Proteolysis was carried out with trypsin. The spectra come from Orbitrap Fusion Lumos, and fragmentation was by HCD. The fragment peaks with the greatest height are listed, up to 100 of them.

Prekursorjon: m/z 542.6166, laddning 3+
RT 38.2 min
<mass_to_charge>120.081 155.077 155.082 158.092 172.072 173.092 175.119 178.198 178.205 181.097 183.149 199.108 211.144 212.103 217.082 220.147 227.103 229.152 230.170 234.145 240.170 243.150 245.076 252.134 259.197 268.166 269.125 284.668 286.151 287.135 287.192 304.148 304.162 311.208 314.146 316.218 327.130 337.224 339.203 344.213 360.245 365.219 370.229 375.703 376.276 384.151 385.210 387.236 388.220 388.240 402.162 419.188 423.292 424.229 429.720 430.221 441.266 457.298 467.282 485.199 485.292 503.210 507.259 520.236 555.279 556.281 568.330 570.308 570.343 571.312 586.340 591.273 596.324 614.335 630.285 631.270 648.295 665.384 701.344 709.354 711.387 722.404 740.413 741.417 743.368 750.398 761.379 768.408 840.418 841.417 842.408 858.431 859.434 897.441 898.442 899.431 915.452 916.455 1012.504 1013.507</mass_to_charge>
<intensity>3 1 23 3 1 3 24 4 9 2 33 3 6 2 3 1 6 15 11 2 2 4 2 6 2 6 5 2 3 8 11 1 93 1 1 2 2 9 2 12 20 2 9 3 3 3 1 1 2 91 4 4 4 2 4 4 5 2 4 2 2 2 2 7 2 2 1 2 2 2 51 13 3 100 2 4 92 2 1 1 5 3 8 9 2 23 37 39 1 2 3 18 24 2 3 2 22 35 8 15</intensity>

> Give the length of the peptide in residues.
14 residues in total.

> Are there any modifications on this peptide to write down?
Yes. Reportable: a TMT 6/10/11-plex tag on the N-terminus.

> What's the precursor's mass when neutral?
Applying (m/z − 1.00728) × 3 yields 1624.828 Da.

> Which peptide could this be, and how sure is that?
(tmt)-GTPEPGPLGATDER
Confidence in the match: 99%

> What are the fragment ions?
int PG	155.082
y1-17	158.092
int AT	173.092
y1	175.119
int TP-18	181.097
int PL-28	183.149
int TP	199.108
int PL	211.144
int TD	217.082
int PE	227.103
intact tag	230.170
int DE	245.076
int PGP	252.134
a1	259.197
int GPL	268.166
y2-18	286.151
y2-17	287.135
b1	287.192
y2	304.162
int PLGA	339.203
a2	360.245
int PGPL	365.219
b2-18	370.229
b2	388.240
y3-17	402.162
y3	419.188
y8(2+)	429.720
a3	457.298
b3-18	467.282
b3	485.292
y4-17	503.210
y4	520.236
int PLGATD	555.279
a4	586.340
y5	591.273
b4-18	596.324
b4	614.335
y6-18	630.285
y6-17	631.270
y6	648.295
b5	711.387
a6	740.413
y7-18	743.368
b6-18	750.398
y7	761.379
b6	768.408
y8-18	840.418
y8	858.431
y9-18	897.441
y9	915.452
y10	1012.504

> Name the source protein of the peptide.
Aspartyl aminopeptidase (Dnpep, Q9Z2W0), residues 200 to 213 (not unique: other genes encoding it, 1).

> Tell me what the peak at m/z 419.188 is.
m/z 419.188 = y3; the last 3 residues (DER), charge 1+.

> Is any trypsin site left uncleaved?
It has none.

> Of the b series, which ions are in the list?
b1, b2, b3, b4, b5 and b6.